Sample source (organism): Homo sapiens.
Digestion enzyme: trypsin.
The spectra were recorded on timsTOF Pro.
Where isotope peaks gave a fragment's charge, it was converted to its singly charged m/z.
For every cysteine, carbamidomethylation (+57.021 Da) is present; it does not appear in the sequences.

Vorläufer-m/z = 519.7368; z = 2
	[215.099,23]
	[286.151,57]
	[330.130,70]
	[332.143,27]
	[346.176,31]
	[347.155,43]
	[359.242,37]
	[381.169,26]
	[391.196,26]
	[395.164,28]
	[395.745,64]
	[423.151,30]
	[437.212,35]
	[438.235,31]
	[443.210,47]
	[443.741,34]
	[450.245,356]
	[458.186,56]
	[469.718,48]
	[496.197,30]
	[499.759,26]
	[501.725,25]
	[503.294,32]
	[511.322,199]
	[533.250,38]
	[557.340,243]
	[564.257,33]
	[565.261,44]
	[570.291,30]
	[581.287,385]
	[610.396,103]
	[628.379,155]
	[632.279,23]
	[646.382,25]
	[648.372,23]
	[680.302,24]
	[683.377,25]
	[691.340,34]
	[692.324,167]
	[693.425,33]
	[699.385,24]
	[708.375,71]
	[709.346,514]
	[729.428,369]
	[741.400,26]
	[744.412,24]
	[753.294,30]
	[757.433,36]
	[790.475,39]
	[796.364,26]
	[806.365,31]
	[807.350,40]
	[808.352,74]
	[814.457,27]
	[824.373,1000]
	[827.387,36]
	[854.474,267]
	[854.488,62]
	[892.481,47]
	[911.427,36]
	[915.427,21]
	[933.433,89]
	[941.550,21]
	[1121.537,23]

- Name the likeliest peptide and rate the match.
  DVDQMFQR
Assignment confidence: high

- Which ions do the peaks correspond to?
  286.151 [y2-NH3]; 330.130 [b3]; 450.245 [y3]; 458.186 [b4]; 564.257 [y4-NH3]; 581.287 [y4]; 692.324 [y5-NH3]; 709.346 [y5]; 806.365 [y6-H2O]; 807.350 [y6-NH3]; 824.373 [y6]

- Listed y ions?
  y3, y4, y5 and y6.

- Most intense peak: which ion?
  The ion at m/z 824.373 is y6, corresponding to the last 6 residues (DQMFQR), charge 1+.

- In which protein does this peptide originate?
  Guanylate-binding protein 2 (GBP2, P32456), residues 373 to 380.

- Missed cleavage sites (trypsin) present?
  The peptide contains none.